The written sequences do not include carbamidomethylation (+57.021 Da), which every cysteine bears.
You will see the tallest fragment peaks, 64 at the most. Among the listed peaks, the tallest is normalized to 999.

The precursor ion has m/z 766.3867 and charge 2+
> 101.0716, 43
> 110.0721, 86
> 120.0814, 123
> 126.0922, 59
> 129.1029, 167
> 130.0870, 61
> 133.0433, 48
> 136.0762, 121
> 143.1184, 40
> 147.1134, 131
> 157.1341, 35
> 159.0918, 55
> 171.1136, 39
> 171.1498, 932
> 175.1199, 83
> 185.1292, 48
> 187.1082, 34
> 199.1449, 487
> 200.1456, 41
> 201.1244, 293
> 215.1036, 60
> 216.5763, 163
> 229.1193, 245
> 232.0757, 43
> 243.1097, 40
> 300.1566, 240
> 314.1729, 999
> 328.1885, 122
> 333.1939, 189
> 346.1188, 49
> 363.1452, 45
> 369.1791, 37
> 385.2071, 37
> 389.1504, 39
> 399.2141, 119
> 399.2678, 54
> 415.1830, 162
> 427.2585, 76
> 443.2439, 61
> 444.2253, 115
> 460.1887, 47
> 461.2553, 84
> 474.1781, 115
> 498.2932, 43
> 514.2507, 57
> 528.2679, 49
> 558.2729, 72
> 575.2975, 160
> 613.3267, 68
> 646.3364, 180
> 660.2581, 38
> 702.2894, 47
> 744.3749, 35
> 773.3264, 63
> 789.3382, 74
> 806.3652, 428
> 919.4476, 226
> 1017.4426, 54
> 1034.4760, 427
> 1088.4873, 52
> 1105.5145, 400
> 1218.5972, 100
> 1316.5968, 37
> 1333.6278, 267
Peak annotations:
147.1134  y1 +K
333.1939  y2 +W
461.2553  y3 +Q
575.2975  y4 +N
646.3364  y5 +A
806.3652  y6 +C
919.4476  y7 +I
1034.4760  y8 +D
1105.5145  y9 +A
1218.5972  y10 +L
1333.6278  y11 +D
199.1449  b2 +VV
314.1729  b3 +D
427.2585  b4 +L
498.2932  b5 +A
613.3267  b6 +D
129.1029  y1-H2O
130.0870  y1-NH3
443.2439  y3-H2O
444.2253  y3-NH3
558.2729  y4-NH3
789.3382  y6-NH3
1017.4426  y8-NH3
1088.4873  y9-NH3
1316.5968  y11-NH3
171.1498  a2
399.2678  a4
157.1341  int. LA-CO
185.1292  int. LA
187.1082  int. VD-CO
201.1244  int. DL-CO
215.1036  int. VD
229.1193  int. DL
232.0757  int. CA
243.1097  int. NQ
300.1566  int. DLA
328.1885  int. VDL
346.1188  int. CAN
389.1504  int. DIC
415.1830  int. DLAD
460.1887  int. ADIC
474.1781  int. CANQ
101.0716  imm(Q)
133.0433  imm(C(cam))
159.0918  imm(W)
200.1456  b2 iso1
Assignment: VVDLADICANQWK
Posterior probability: 99%
Not ruled out: none in contention
Modified residues: only the fixed ones; Calculated monoisotopic mass: 1530.7501 Da; Precursor mass error: +5.7 ppm; Cleavages seen: 11 of 12; Residues whose order the peaks leave open: none

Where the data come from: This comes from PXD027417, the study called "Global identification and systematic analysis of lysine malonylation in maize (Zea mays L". Sample: Zea mays. Sample details: strain: Qingnong-11; material: young leaves; time: four-leaf stage; setting: greenhouse, 25 °C; extract: anti-malonyllysine antibody enrichment of tryptic peptides. Protein cleavage by trypsin. Spectra were recorded on Q Exactive Plus using HCD fragmentation.